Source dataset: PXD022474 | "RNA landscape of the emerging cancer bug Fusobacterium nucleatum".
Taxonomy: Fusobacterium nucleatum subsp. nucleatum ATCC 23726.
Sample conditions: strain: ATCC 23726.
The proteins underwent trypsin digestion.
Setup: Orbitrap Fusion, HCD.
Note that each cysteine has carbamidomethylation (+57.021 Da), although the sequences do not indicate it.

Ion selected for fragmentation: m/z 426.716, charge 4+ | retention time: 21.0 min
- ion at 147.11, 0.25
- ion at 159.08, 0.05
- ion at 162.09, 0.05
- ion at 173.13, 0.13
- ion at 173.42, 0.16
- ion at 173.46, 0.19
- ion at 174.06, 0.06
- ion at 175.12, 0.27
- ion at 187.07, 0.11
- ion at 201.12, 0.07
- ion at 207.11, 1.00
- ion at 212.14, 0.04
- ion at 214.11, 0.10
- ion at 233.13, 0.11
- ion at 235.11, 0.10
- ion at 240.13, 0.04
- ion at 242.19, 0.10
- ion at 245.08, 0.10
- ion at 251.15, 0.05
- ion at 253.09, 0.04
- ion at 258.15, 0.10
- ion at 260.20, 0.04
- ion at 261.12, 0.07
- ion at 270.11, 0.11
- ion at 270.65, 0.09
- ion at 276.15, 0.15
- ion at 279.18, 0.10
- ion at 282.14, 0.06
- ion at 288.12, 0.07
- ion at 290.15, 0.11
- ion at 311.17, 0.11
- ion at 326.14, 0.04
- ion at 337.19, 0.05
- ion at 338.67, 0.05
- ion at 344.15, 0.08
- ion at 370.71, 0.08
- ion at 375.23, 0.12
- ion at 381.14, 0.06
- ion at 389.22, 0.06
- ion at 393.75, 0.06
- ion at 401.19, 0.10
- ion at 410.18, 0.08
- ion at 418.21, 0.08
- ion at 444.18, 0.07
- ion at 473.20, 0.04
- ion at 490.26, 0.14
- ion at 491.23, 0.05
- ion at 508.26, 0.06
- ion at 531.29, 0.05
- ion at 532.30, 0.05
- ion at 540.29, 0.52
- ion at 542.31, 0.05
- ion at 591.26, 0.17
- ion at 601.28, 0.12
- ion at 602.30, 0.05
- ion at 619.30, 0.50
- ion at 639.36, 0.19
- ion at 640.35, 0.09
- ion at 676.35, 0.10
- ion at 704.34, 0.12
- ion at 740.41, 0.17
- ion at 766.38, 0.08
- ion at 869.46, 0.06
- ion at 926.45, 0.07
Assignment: LKM[Oxidation]PYEGETVIHDR, probability 0.99
Modified residues: oxidation on M3 | Bond coverage: 10 of 13 | Protein match: Glutamate--tRNA ligase (gltX, Q8RDZ8) | Position in protein: 161-174 | Species: Fusobacterium nucleatum
Assignments:
m/z 175.12: y1
m/z 290.15: y2
m/z 214.11: y3^2
m/z 540.29: y4
m/z 270.65: y4^2
m/z 639.36: y5
m/z 740.41: y6
m/z 370.71: y6^2
m/z 869.46: y7
m/z 926.45: y8
m/z 242.19: b2
m/z 389.22: b3
m/z 418.21: b7^2
m/z 410.18: y3-NH3
m/z 311.17: y5-H2O^2
m/z 601.28: y10-NH3^2
m/z 270.11: internal GET-H2O
m/z 288.12: internal GET